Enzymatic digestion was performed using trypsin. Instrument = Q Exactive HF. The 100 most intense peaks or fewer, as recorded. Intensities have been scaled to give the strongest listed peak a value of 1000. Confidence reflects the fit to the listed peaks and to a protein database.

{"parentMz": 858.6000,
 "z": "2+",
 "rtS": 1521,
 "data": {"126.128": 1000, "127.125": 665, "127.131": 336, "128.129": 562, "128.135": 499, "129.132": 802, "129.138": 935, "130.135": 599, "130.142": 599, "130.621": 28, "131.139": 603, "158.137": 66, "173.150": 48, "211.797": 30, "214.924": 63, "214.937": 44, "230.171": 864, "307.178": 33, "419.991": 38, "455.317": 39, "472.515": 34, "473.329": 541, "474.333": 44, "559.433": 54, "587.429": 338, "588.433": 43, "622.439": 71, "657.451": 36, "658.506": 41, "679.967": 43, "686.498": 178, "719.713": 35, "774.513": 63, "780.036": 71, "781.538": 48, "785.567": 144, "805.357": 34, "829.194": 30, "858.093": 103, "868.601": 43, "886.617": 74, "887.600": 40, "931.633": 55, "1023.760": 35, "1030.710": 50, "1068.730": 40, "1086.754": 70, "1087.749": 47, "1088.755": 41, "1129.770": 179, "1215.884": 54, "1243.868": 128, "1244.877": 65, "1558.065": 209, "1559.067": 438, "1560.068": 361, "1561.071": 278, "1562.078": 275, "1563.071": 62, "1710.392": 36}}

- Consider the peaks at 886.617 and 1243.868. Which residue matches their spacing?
  The gap is 357.251, which matches lysine (K) with a TMT 6/10/11-plex tag, residue mass 357.258.

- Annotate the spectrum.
  y2 473.329, y4 931.633, y5 1030.710, y6 1129.770, b1 587.429, b2 686.498, b3 785.567, b4 886.617, b5 1243.868, b5 2+ 622.439, y2-H2O 455.317, b4-H2O 868.601, a1 559.433, a2 658.506, a5 1215.884, int. VVTK[TMT6plex] 657.451, whole tag 230.171, tag reporter 126.128, tag reporter 127.125, tag reporter 127.131, tag reporter 128.129, tag reporter 128.135, tag reporter 129.132, tag reporter 129.138, tag reporter 130.135, tag reporter 130.142, tag reporter 131.139, y2 13C 474.333, b1 13C 588.433, b5 13C 1244.877

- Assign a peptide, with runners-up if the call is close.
  [TMT6plex]-K[TMT6plex]VVTK[TMT6plex]PK[TMT6plex] [0.99]

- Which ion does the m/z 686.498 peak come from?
  For m/z 686.498, the assignment is b2: the first 2 residues (KV), charge 1+.

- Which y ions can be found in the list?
  y2, y4, y5 and y6.

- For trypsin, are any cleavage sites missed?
  1, located after K1.

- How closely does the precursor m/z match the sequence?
  Calculated m/z: 858.5995; error: +0.6 ppm.